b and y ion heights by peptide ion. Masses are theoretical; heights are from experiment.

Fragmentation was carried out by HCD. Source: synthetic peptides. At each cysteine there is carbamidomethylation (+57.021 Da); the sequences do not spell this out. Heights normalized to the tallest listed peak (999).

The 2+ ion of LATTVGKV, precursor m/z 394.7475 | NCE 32
118.086 100 y1
185.128 719 b2
246.181 420 y2
252.163 20 y5++
286.176 80 b3
303.203 999 y3
336.208 10 b7++
402.271 549 y4
503.319 330 y5
604.366 619 y6
671.409 30 b7
675.404 390 y7

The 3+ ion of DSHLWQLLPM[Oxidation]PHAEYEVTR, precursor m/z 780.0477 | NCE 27
340.125 515 b3
453.209 545 b4
502.743 61 y8++
551.270 303 y9++
639.289 151 b5
667.341 30 y5
673.314 999 y11++
729.856 303 y12++
767.347 212 b6
786.398 182 y13++
796.384 61 y6
850.427 212 y14++
867.421 182 y7
880.431 272 b7
943.467 696 y15++
993.515 272 b8
1000.009 182 y16++
1101.532 333 y9
1345.620 333 y11

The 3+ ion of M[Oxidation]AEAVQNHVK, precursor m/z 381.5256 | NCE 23
147.113 375 y1
219.080 375 b2
246.181 375 y2
313.174 500 y5++
348.122 250 b3
362.709 624 y6++
383.240 250 y3
398.227 999 y7++
419.159 500 b4
462.749 624 y8++
497.283 874 y4
498.267 874 y9++
518.228 125 b5
625.342 749 y5
724.410 250 y6
795.447 250 y7

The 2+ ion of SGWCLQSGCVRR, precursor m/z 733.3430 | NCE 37
145.061 87 b2
175.119 999 y1
331.140 825 b3
367.690 43 y6++
431.719 87 y7++
488.261 130 y8++
491.171 478 b4
568.277 348 y9++
604.255 174 b5
647.341 87 y5
661.316 217 y10++
689.827 130 y11++
734.373 174 y6
862.431 174 y7
975.515 130 y8
1135.546 87 y9
1291.567 130 b11

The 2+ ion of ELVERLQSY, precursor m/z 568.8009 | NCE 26
182.081 579 y1
243.134 460 b2
269.113 999 y2
342.202 70 b3
397.172 90 y3
434.748 30 b7++
447.738 130 y7++
478.264 70 b8++
504.280 30 y8++
510.256 30 y4
627.346 80 b5
666.357 240 y5
740.430 130 b6
795.400 719 y6
868.489 490 b7
894.468 949 y7
955.521 130 b8
1007.552 100 y8

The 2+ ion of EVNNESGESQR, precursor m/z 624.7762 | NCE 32
175.119 120 y1
229.118 70 b2
303.178 80 y2
343.161 50 b3
390.210 300 y3
510.721 10 y9++
519.252 100 y4
576.274 539 y5
586.247 20 b5
663.306 999 y6
792.348 360 y7
906.391 300 y8
1020.434 450 y9

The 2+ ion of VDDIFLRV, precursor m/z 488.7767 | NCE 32
215.103 340 b2
274.187 110 y2
330.130 529 b3
387.271 190 y3
443.214 20 b4
534.340 979 y4
647.424 500 y5
762.451 999 y6
859.467 60 b7
877.478 959 y7

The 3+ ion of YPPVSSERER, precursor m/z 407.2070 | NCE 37
175.119 250 y1
230.635 40 y3++
261.123 30 b2
304.162 50 y2
338.672 20 y5++
382.188 150 y6++
431.723 190 y7++
480.249 999 y8++
528.775 40 y9++
676.337 30 y5
763.369 120 y6
862.438 50 y7
959.490 10 y8

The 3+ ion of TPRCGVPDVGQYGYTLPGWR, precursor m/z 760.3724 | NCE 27
175.119 50 y1
258.140 40 y4++
336.168 20 b6++
361.198 10 y2
418.220 50 y3
442.208 140 b8++
491.742 160 b9++
515.273 819 y4
520.253 80 b10++
556.780 20 y9++
572.261 20 b5
584.282 250 b11++
620.809 20 y10++
628.357 220 y5
665.814 170 b12++
671.329 729 b6
694.325 100 b13++
729.404 490 y6
775.856 60 b14++
804.894 130 y14++
826.380 40 b15++
882.922 20 b16++
883.409 380 b8
892.468 270 y7
949.489 999 y8
982.477 190 b9
1039.499 190 b10
1041.005 10 y18++
1112.552 480 y9
1167.557 250 b11
1240.611 40 y10
1297.632 120 y11
1387.642 30 b13

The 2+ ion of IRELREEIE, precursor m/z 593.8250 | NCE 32
148.060 230 y1
261.145 110 y2
270.192 90 b2
334.714 140 b5++
399.235 260 b3
463.756 999 b7++
512.319 80 b4
520.298 230 b8++
537.283 170 y8++
668.420 20 b5
675.331 50 y5
788.415 210 y6
917.457 420 y7

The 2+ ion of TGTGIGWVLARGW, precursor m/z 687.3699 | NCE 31
159.076 80 b2
260.124 50 b3
262.119 30 y2
317.146 180 b4
418.220 90 y3
430.230 120 b5
487.251 20 b6
489.257 170 y4
585.325 20 b12++
602.341 320 y5
608.335 10 y11++
673.330 30 b7
701.409 390 y6
772.399 10 b8
887.489 270 y7
944.510 999 y8
1057.594 90 y9
1114.616 130 y10
1215.663 30 y11

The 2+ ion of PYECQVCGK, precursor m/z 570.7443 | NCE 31
147.113 60 y1
204.134 200 y2
261.123 390 b2
364.165 460 y3
390.166 200 b3
463.233 180 y4
522.218 80 y8++
550.197 60 b4
591.292 100 y5
678.255 110 b5
751.323 450 y6
777.324 100 b6
880.365 999 y7
937.354 30 b7
1043.428 739 y8

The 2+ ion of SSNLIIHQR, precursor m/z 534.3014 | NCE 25
289.114 307 b3
303.178 154 y2
390.248 77 y6++
402.198 461 b4
440.236 461 y3
447.269 307 y7++
490.785 154 y8++
515.282 230 b5
553.320 999 y4
666.405 768 y5
779.489 154 y6